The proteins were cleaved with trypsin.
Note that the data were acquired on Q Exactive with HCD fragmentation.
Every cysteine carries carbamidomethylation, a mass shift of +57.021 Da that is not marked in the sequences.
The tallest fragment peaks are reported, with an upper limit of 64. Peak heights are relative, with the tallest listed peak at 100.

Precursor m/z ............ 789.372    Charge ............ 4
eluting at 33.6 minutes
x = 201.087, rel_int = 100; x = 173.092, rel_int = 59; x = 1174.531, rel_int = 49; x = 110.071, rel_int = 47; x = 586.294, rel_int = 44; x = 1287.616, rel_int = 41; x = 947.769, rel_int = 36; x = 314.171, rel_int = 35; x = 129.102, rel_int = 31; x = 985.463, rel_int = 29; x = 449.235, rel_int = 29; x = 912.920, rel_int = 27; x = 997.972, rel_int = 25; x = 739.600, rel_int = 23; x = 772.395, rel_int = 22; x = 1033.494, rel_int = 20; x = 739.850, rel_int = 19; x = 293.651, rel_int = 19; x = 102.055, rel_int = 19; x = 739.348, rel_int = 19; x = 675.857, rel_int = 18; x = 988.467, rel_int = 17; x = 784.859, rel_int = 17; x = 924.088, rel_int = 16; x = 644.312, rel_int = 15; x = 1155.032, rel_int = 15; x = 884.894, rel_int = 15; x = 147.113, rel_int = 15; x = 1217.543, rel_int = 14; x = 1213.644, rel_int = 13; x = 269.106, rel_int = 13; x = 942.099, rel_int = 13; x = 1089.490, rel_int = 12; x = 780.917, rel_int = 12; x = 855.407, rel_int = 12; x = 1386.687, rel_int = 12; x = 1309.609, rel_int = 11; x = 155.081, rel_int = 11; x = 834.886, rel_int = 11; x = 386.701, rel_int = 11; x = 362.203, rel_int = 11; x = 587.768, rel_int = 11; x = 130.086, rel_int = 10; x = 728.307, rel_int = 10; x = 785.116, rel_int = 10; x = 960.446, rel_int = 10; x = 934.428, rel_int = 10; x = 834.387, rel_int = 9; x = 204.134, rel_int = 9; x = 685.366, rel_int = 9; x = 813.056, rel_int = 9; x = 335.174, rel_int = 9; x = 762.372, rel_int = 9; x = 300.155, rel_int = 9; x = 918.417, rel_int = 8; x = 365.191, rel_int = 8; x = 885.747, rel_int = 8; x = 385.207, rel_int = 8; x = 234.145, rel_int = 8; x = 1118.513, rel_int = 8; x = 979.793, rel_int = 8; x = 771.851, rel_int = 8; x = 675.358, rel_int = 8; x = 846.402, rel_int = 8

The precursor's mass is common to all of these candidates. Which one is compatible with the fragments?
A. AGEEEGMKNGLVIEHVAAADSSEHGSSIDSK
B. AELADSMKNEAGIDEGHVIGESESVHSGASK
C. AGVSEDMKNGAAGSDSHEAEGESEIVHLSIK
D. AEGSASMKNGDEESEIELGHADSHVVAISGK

AELADSMKNEAGIDEGHVIGESESVHSGASK (B). The counts of b and y ions that match are 2 for A, 35 for B, 1 for C and 4 for D.

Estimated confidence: almost certain, 99%
Identified fragments: {"y1": 147.113, "y2": 234.145, "y4": 362.203, "y5": 449.235, "y6": 586.294, "y6^2": 293.651, "y7": 685.366, "y8": 772.395, "y8^2": 386.701, "y10": 988.467, "y12": 1174.531, "y12^2": 587.768, "y13": 1287.616, "y13^2": 644.312, "y14": 1386.687, "y15^2": 762.372, "y17^2": 855.407, "y18^2": 912.920, "y20^2": 997.972, "y21^2": 1033.494, "y23^2": 1155.032, "y24^3": 813.056, "y26^3": 885.747, "y27^3": 924.088, "y28^3": 947.769, "y29^3": 985.463, "y29^4": 739.348, "b2": 201.087, "b3": 314.171, "b4": 385.207, "b8": 846.402, "b9": 960.446, "b10": 1089.490, "b12": 1217.543, "b17^2": 884.894, "b18^2": 934.428, "y1-H2O": 129.102, "y1-NH3": 130.086, "b22-H2O^2": 1118.513, "a2": 173.092, "precursor-NH3^4": 785.116, "int(LAD)": 300.155, "imm(E)": 102.055, "imm(H)": 110.071, "y29^4 13C": 739.600, "y29^4 13C2": 739.850}